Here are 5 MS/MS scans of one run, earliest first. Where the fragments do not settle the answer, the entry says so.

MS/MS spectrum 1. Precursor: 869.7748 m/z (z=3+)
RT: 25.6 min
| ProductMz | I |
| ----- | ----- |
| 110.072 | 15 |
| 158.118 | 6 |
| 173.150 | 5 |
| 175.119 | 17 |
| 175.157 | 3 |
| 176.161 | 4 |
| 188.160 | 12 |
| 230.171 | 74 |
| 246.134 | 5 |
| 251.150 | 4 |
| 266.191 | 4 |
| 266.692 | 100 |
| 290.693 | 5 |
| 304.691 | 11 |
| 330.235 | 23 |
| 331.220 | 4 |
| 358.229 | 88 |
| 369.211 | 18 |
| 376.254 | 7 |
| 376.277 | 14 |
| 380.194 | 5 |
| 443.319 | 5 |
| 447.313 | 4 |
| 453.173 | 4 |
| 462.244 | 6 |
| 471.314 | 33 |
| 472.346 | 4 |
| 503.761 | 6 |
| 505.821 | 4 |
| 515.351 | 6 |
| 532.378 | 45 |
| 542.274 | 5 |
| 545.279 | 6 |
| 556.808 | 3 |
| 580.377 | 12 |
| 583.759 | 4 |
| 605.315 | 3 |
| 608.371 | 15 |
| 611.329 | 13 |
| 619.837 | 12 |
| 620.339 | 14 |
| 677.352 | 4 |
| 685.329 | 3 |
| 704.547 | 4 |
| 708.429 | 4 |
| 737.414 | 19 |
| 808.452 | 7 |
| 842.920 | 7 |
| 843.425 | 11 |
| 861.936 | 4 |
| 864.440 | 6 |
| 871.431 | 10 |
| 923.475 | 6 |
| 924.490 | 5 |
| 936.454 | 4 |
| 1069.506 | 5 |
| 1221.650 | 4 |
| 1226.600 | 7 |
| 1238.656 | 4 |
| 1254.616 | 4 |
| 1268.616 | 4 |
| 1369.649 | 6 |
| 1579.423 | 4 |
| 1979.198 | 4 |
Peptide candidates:
- [TMT6plex]-QIHEADTTEDQSGATFDK[TMT6plex]R (secure, 99%)
Intensity explained: 78%
Source protein: Sodium/potassium-transporting ATPase subunit alpha-2 (Atp1a2, Q6PIE5)
Annotated peaks:
- 110.072: imm H
- 175.119: y1
- 230.171: tag ion
- 251.150: int(IH)
- 266.692: y2++
- 304.691: b3++
- 330.235: a1
- 358.229: b1
- 369.211: b4++
- 380.194: int(IHE)
- 443.319: a2
- 453.173: int(HEAD)
- 462.244: b6++
- 471.314: b2
- 503.761: b7-H2O++
- 515.351: y2-NH3
- 532.378: y2
- 580.377: a3
- 608.371: b3
- 611.329: y9-NH3++
- 619.837: y9++
- 620.339: y9++ 13C
- 677.352: y10++
- 685.329: b10++
- 737.414: b4
- 808.452: b5
- 842.920: y13++
- 843.425: y13++ 13C
- 923.475: b6
- 1221.650: y9-NH3
- 1254.616: b9
- 1369.649: b10

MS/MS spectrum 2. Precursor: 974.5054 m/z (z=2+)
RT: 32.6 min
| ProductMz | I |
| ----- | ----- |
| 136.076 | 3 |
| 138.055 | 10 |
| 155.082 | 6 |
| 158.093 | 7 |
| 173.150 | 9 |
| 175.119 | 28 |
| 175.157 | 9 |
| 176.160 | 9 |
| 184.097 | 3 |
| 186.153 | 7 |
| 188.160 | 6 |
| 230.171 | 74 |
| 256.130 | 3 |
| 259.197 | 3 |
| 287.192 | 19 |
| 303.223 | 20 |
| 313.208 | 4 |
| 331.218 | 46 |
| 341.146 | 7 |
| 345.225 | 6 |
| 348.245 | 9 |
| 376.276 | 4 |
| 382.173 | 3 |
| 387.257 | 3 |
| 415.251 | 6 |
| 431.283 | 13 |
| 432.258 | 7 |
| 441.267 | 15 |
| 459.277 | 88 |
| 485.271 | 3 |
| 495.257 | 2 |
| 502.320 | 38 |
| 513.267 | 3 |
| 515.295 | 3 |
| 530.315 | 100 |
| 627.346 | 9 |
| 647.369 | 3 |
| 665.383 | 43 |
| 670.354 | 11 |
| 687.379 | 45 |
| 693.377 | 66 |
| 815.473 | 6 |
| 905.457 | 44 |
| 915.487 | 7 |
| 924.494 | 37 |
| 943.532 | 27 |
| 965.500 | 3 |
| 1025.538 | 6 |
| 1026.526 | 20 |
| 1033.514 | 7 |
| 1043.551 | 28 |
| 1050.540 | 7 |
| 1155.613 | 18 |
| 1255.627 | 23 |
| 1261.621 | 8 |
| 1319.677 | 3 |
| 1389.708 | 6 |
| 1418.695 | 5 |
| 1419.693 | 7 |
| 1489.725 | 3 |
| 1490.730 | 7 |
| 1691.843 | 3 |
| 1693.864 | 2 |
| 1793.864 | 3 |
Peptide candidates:
- [TMT6plex]-TQAYPDQK[Succinyl]PGTSGLR (probable, 90%)
Intensity explained: 77%
Source protein: Phosphoglucomutase-1 (Pgm1, Q9D0F9)
Annotated peaks:
- 136.076: imm Y
- 155.082: int(PG)
- 158.093: y1-NH3
- 175.119: y1
- 230.171: tag ion
- 256.130: int(PGT)
- 303.223: a1
- 331.218: b1
- 341.146: int(PDQ)
- 345.225: y3
- 431.283: a2
- 432.258: y4
- 441.267: b2-H2O
- 459.277: b2
- 502.320: a3
- 513.267: int(PGTSGL)
- 515.295: y5-H2O
- 530.315: b3
- 665.383: a4
- 670.354: y7-NH3
- 687.379: y7
- 693.377: b4
- 905.457: b6
- 915.487: y8
- 965.500: precursor-H2O++
- 1025.538: y9-H2O
- 1026.526: y9-NH3
- 1033.514: b7
- 1043.551: y9
- 1255.627: y11
- 1261.621: b8
- 1418.695: y12
- 1419.693: y12 13C
- 1489.725: y13

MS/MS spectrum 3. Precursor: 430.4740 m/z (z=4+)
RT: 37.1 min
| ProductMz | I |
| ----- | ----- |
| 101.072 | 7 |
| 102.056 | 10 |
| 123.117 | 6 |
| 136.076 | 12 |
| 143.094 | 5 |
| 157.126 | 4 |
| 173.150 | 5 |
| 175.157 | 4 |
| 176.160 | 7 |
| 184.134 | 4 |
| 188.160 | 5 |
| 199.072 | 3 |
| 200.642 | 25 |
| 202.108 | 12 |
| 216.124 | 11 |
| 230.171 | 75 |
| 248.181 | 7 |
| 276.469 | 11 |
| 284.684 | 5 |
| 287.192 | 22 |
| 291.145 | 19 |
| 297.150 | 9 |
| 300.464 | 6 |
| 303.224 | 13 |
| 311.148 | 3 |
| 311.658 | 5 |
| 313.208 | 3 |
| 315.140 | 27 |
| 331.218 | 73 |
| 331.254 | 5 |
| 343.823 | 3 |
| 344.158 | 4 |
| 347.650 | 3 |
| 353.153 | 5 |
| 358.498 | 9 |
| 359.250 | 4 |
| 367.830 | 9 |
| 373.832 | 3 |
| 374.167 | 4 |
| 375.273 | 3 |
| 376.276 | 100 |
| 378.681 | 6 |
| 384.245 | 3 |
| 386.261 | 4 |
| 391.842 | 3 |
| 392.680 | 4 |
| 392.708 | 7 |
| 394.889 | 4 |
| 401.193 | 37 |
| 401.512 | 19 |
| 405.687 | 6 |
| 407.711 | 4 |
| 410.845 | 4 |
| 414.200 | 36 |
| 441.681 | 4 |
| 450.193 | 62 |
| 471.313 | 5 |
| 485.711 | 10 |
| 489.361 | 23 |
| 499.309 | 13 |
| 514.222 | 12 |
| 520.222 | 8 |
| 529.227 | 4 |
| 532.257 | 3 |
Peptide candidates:
- [TMT6plex]-TPAQYDASELK[TMT6plex] and a calcium ion in place of two protons (+37.947 Da), position not fixed by the fragments (probable, 90%)
Source protein: Annexin A2 (Anxa2, P07356)
Annotated peaks:
- 101.072: imm Q
- 136.076: imm Y
- 230.171: tag ion
- 303.224: a1
- 331.218: b1
- 359.250: y1-NH3
- 376.276: y1
- 407.711: y5++
- 471.313: a3
- 489.361: y2
- 499.309: b3

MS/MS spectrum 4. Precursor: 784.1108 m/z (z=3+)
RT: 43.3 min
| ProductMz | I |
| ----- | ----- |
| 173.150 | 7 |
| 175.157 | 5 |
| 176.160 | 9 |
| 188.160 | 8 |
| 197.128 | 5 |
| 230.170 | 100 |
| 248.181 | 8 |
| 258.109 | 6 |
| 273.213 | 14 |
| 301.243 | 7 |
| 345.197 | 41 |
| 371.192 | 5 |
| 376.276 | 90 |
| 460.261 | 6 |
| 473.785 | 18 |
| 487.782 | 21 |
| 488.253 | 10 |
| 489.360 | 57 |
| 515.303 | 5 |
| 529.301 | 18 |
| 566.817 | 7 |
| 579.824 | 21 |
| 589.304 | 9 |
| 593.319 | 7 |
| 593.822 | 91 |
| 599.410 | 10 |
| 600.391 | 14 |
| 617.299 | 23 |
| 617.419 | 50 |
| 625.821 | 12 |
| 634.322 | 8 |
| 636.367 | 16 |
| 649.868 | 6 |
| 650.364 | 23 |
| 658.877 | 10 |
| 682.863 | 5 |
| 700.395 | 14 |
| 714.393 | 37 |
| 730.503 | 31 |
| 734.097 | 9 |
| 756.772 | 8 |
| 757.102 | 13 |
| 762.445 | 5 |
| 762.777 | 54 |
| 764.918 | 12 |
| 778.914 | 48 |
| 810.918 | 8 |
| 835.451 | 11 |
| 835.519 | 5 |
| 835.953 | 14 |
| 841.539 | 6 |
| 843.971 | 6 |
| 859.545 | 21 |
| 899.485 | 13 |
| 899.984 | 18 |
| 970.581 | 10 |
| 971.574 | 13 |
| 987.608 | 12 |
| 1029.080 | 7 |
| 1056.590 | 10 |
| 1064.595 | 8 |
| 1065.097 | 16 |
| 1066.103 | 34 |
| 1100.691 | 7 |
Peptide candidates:
- [TMT6plex]-DE[Methyl]EK[TMT6plex]M[Oxidation]ELQEIQLK[TMT6plex] (uncertain, 45%)
- [TMT6plex]-DE[Methyl]EK[TMT6plex]M[Oxidation]EIQEIQLK[TMT6plex] (uncertain, 45%)
Leucine and isoleucine cannot be told apart here.
Annotated peaks (best match):
- 230.170: tag ion
- 345.197: b1
- 371.192: int(ELQ)
- 376.276: y1
- 460.261: a2
- 487.782: b4++
- 488.253: b2
- 489.360: y2
- 589.304: a3
- 599.410: y3-H2O
- 600.391: y3-NH3
- 617.299: b3
- 617.419: y3
- 625.821: b6++
- 730.503: y4
- 762.777: precursor-CH4SO+++
- 810.918: b9++
- 841.539: y5-H2O
- 859.545: y5
- 970.581: y6-NH3
- 987.608: y6
- 1100.691: y7

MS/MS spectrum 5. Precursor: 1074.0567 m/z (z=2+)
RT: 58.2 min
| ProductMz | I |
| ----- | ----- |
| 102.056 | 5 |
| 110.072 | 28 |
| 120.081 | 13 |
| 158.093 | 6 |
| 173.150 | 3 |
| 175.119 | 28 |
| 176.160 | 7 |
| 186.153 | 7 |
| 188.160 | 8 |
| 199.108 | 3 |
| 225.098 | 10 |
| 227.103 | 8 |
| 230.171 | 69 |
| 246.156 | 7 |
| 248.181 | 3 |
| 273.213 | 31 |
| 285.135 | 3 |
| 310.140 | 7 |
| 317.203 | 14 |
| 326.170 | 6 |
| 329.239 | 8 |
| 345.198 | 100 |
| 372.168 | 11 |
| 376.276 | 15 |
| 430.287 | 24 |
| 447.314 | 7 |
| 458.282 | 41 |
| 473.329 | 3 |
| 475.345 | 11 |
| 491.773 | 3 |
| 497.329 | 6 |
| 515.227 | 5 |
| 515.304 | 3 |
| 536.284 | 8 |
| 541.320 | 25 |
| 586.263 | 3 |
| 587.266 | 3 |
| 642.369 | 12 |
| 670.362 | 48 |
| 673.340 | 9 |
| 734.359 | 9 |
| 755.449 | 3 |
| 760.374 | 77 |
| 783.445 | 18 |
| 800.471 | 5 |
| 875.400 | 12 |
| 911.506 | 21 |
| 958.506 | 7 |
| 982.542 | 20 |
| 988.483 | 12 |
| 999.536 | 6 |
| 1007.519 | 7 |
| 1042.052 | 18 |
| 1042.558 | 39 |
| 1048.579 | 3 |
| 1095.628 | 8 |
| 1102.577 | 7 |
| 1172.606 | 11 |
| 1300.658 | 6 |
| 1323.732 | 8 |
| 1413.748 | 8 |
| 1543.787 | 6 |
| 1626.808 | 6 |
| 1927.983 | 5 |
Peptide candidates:
- [TMT6plex]-DLM[Oxidation]ELQALIDSHFE[Methyl]AR (probable, 90%)
Intensity explained: 77%
Source protein: Troponin T, fast skeletal muscle (Tnnt3, Q9QZ47)
Annotated peaks:
- 102.056: imm E
- 110.072: imm H
- 120.081: imm F
- 158.093: y1-NH3
- 175.119: y1
- 225.098: int(SH)
- 230.171: tag ion
- 246.156: y2
- 285.135: int(HF)
- 317.203: a1
- 345.198: b1
- 372.168: int(SHF)
- 430.287: a2
- 458.282: b2
- 515.227: int(SHFE[Methyl])
- 536.284: y4
- 541.320: b3-CH4SO
- 670.362: b4-CH4SO
- 673.340: y5
- 734.359: b4
- 760.374: y6
- 783.445: b5-CH4SO
- 875.400: y7
- 911.506: b6-CH4SO
- 982.542: b7-CH4SO
- 988.483: y8
- 1042.052: precursor-CH4SO++
- 1042.558: precursor-CH4SO++ 13C
- 1095.628: b8-CH4SO
- 1172.606: y10
- 1300.658: y11
- 1323.732: b10-CH4SO
- 1413.748: y12

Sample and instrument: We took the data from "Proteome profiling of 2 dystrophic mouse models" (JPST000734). Sample from Mus musculus. Conditions of this sample: strain: C57BL/6 background; material: tibialis anterior muscle; health: mixed: healthy and Duchenne muscular dystrophy models; multiplexed genotypes: wild type, mdx, mdx52 (3 mice each); fraction: IEF fraction 42. The proteins underwent trypsin digestion. Measured on Q Exactive (HCD).